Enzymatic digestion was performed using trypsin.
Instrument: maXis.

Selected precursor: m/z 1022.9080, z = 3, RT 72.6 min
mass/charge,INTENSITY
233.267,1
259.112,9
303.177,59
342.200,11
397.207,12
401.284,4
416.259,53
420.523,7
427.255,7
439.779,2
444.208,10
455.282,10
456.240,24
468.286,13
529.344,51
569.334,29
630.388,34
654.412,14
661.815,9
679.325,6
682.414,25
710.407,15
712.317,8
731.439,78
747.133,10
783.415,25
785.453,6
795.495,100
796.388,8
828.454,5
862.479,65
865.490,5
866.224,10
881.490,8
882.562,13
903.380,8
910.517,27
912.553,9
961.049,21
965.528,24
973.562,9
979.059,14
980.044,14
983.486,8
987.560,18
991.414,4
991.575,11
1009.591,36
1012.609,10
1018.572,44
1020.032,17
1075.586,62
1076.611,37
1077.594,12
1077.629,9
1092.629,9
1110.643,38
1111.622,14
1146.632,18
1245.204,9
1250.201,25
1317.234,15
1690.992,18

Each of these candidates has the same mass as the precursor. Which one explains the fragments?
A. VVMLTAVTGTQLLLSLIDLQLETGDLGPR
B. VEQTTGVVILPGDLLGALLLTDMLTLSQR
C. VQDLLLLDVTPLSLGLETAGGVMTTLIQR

C, VQDLLLLDVTPLSLGLETAGGVMTTLIQR. Per candidate, the matched b and y ions number 0 for A, 2 for B and 18 for C.

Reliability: 99%
Identified fragments:
  303.177 y2
  416.259 y3
  529.344 y4
  630.388 y5
  731.439 y6
  862.479 y7
  1018.572 y9
  1075.586 y10
  1146.632 y11
  979.059 y19++
  456.240 b4
  569.334 b5
  682.414 b6
  795.495 b7
  910.517 b8
  1009.591 b9
  1110.643 b10
  1690.992 b16
  991.575 b9-H2O
  1092.629 b10-H2O
  654.412 a6
  342.200 internal-DLL